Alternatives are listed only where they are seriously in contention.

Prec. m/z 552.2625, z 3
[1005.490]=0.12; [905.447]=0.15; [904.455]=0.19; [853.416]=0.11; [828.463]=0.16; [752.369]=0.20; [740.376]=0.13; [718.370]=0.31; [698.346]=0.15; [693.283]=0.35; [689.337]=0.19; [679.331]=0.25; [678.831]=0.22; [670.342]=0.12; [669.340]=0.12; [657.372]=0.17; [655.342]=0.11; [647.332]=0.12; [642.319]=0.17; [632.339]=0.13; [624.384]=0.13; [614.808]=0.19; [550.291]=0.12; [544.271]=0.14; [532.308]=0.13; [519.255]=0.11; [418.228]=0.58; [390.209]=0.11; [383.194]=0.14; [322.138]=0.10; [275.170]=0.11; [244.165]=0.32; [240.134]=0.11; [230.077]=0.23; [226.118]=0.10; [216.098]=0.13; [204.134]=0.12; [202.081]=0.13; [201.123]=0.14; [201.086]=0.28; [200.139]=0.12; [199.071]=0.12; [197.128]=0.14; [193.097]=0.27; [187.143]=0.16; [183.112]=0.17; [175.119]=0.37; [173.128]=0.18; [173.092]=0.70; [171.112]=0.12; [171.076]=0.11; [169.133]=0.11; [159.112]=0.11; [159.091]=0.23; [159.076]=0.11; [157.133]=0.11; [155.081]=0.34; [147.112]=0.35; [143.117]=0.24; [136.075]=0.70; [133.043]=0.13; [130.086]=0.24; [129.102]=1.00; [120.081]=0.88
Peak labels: 120.08 [immonium F], 129.10 [y1-H2O], 130.09 [y1-NH3], 147.11 [y1], 159.09 [immonium W], 173.09 [a2], 200.14 [y2-H2O], 201.09 [b2], 201.12 [y2-NH3], 275.17 [y3], 532.31 [y5], 647.33 [y6], 718.37 [y7], 904.46 [y8], 1005.49 [y9]
Call: AESTFNTWADKEGAK, 99%
Modifications: none
Monoisotopic mass: 1653.7635 Da
Precursor error: +1.3 ppm
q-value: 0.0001
Species: Phaeodactylum tricornutum

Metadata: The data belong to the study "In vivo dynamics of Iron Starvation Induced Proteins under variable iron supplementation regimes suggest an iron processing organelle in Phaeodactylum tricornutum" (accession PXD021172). This sample is of Phaeodactylum tricornutum origin. Sample details: material: cells. The proteins underwent trypsin digestion. The instrument was Q Exactive Plus.